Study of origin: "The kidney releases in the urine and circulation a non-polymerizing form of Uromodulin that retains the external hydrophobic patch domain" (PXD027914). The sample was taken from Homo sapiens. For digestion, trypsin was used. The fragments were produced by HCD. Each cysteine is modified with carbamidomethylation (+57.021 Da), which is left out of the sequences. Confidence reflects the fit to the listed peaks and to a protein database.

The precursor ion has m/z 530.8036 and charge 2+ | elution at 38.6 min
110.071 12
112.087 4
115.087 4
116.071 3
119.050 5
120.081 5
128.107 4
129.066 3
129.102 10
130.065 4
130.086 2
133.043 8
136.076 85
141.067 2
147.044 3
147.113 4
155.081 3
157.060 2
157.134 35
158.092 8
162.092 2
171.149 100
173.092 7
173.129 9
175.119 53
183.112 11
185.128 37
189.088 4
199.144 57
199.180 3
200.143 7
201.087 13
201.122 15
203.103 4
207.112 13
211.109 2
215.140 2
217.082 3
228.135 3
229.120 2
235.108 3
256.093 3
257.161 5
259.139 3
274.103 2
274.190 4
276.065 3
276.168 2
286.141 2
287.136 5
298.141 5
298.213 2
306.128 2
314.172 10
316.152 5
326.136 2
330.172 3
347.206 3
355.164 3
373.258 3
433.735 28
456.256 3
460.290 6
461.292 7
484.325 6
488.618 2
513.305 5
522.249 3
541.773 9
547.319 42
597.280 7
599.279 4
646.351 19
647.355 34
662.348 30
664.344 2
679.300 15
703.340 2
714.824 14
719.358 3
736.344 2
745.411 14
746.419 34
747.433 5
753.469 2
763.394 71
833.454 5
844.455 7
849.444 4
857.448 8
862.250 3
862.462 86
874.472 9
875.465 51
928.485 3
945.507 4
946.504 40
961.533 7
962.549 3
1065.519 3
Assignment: VVVTDLSATR 0.98
Modifications: none; Formula: C45H81N13O16; Theoretical neutral mass: 1059.5924 Da; Backbone bonds with an ion: 8 of 9; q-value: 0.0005; From protein: Sorbitol dehydrogenase (SORD, Q00796); Location: 200-209; Organism: Homo sapiens; Stretches of unproven order: L6-S7
Explained peaks: 175.12 y1, 276.17 y2, 347.21 y3, 547.32 y5, 662.35 y6, 763.39 y7, 862.46 y8, 961.53 y9, 199.14 b2, 298.21 b3, 158.09 y1-NH3, 259.14 y2-NH3, 844.46 y8-H2O, 171.15 a2, 298.14 internal-VTD-H2O, 316.15 internal-VTD, 112.09 immonium R-NH3